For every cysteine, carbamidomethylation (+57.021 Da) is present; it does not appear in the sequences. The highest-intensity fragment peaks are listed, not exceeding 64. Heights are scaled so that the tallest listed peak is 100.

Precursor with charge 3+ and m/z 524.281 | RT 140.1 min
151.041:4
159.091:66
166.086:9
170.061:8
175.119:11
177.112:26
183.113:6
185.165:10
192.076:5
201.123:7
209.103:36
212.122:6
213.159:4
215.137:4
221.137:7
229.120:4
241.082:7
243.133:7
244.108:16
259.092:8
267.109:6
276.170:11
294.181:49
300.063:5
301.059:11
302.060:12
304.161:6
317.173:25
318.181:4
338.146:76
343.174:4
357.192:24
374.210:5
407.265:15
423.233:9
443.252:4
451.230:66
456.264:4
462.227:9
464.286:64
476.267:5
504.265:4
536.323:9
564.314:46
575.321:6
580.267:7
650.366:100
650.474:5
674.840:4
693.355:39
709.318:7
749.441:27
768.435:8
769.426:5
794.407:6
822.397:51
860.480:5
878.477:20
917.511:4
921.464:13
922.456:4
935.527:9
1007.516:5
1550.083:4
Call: AHEILEEVWGLFK
Estimated probability: 0.99
Elemental formula: C75H111N17O20; Theoretical neutral mass: 1569.8191 Da; Bond coverage: 10 of 12; Species: Aquifex aeolicus; Precursor neutral mass: 1569.821 Da; Order taken from the database: A1-H2, F12-K13
Ions assigned:
151.041:4 ?
159.091:66 W immonium
166.086:9 ?
170.061:8 ?
175.119:11 ?
177.112:26 ?
183.113:6 ?
185.165:10 ?
192.076:5 ?
201.123:7 EV-CO internal
209.103:36 b2
212.122:6 ?
213.159:4 ?
215.137:4 EI-CO internal
221.137:7 ?
229.120:4 EV internal
241.082:7 EE-H2O internal
243.133:7 EI internal
244.108:16 WG internal
259.092:8 EE internal
267.109:6 HE internal
276.170:11 y2-H2O
294.181:49 y2
300.063:5 ?
301.059:11 ?
302.060:12 ?
304.161:6 ?
317.173:25 y5-NH3 2+
318.181:4 GLF internal
338.146:76 b3
343.174:4 VWG internal
357.192:24 WGL internal
374.210:5 ?
407.265:15 y3
423.233:9 a4
443.252:4 ?
451.230:66 b4
456.264:4 ?
462.227:9 ?
464.286:64 y4
476.267:5 ?
504.265:4 y8 2+
536.323:9 a5
564.314:46 b5
575.321:6 ?
580.267:7 ?
650.366:100 y5
650.474:5 ?
674.840:4 ?
693.355:39 b6
709.318:7 ?
749.441:27 y6
768.435:8 ?
769.426:5 ?
794.407:6 a7
822.397:51 b7
860.480:5 ?
878.477:20 y7
917.511:4 ?
921.464:13 b8
922.456:4 ?
935.527:9 ?
1007.516:5 y8
1550.083:4 ?

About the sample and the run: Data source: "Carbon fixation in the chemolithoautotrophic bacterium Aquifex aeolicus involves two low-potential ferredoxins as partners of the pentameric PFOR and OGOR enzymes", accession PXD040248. The sample was obtained from Aquifex aeolicus. Recorded for this sample: strain: VF5; material: cells; medium: SME mineral medium with thiosulfate under H2/CO2; time: late exponential phase; extract: total protein extract (5% SDS), S-Trap digestion. The peptides result from digestion with trypsin. Mass spectrometer Q Exactive, fragmentation HCD.